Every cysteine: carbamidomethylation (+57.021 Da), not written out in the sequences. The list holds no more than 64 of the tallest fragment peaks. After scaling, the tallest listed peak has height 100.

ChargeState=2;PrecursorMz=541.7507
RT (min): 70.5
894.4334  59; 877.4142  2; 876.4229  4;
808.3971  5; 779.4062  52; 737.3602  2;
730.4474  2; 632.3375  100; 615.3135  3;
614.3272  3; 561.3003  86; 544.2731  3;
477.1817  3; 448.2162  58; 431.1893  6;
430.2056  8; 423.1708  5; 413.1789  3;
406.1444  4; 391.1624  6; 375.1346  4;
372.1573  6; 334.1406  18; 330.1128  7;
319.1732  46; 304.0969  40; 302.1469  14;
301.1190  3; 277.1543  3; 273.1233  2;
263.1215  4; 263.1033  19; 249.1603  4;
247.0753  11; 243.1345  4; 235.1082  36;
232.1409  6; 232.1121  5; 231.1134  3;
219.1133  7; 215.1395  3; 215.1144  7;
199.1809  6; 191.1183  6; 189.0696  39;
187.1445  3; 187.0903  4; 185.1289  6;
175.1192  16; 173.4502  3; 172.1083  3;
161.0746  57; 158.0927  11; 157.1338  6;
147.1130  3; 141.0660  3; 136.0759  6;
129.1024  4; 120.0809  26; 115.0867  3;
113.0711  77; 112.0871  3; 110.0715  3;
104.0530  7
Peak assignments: 175.12 y_1 | 232.14 y_2 | 319.17 y_3 | 448.22 y_4 | 561.30 y_5 | 632.34 y_6 | 779.41 y_7 | 894.43 y_8 | 189.07 b_2 | 304.10 b_3 | 158.09 y_1-NH3 | 215.11 y_2-NH3 | 302.15 y_3-NH3 | 430.21 y_4-H2O | 431.19 y_4-NH3 | 544.27 y_5-NH3 | 614.33 y_6-H2O | 615.31 y_6-NH3 | 876.42 y_8-H2O | 877.41 y_8-NH3 | 161.07 a_2 | 157.13 AI-CO internal | 185.13 AI internal | 191.12 FA-CO internal | 215.14 IE-CO internal | 219.11 FA internal | 235.11 DF-CO internal | 243.13 IE internal | 247.08 MD internal | 263.10 DF internal | 334.14 DFA internal | 104.05 imm. M | 112.09 imm. R-NH3 | 120.08 imm. F
Peptide: GMDFAIESGR
Conf.: secure
Mods: none
Chemical formula: C45H71N13O16S
Calculated mass: 1081.4862 Da
Mass error: +0.6 ppm
Bonds covered: 8 of 9
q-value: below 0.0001
Protein: FAD dependent oxidoreductase (fixC, D5REM2)
Residues: 317-326
Organism: Fusobacterium nucleatum
Observed mass: 1081.487 Da

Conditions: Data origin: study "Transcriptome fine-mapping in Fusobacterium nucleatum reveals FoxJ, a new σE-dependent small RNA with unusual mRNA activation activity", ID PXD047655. Organism of origin: Fusobacterium nucleatum subsp. nucleatum ATCC 23726. Proteins were cut into peptides with trypsin. Note that the data were acquired on Orbitrap Fusion with HCD fragmentation.